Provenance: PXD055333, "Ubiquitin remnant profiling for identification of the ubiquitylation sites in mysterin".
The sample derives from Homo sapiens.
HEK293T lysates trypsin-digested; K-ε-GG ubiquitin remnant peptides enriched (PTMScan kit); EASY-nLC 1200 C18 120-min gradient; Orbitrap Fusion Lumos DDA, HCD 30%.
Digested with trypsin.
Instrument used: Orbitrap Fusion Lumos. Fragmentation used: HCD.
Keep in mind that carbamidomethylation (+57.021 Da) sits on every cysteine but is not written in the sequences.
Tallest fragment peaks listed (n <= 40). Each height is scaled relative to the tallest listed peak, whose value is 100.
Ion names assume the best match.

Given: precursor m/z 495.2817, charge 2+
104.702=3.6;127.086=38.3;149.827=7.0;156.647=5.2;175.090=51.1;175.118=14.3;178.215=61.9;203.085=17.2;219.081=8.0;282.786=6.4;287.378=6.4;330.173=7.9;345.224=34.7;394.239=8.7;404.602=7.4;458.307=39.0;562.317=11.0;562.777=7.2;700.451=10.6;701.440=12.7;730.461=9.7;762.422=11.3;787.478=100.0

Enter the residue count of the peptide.
Residue count: 8.

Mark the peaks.
y1 175.118
y3 345.224
y4 458.307
y5 700.451
y6 787.478
y6++ 394.239
b2 203.085
a2 175.090
internal-MS 219.081

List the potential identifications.
AMSK[GG]LGLR
Chance of being right: 99%
Next best: none close

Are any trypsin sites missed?
Missed sites: 0.

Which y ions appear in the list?
y1, y3, y4, y5 and y6.

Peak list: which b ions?
b2.